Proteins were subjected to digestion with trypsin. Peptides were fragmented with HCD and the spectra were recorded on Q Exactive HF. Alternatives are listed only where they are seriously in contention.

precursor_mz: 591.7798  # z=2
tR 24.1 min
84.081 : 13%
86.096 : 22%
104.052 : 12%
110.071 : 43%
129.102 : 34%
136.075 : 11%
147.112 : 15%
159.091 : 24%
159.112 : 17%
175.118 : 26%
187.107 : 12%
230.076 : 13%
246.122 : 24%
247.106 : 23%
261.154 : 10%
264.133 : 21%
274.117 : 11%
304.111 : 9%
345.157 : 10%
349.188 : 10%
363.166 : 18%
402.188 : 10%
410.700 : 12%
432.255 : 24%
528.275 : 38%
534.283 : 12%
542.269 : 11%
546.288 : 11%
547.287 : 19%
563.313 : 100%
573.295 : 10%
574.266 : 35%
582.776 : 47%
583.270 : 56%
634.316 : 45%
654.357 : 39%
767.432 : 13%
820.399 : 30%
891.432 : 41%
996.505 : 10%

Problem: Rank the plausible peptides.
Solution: QYAWSDKER
Estimated confidence: 99%

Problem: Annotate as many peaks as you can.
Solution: 175.118 (y1), 432.255 (y3), 547.287 (y4), 634.316 (y5), 820.399 (y6), 410.700 (y6++), 891.432 (y7), 363.166 (b3), 402.188 (y6-NH3++), 274.117 (b2-H2O), 345.157 (b3-H2O), 264.133 (a2), 582.776 (parent-H2O++), 583.270 (parent-NH3++), 84.081 (imm(K-NH3)), 136.075 (imm(Y)), 159.091 (imm(W))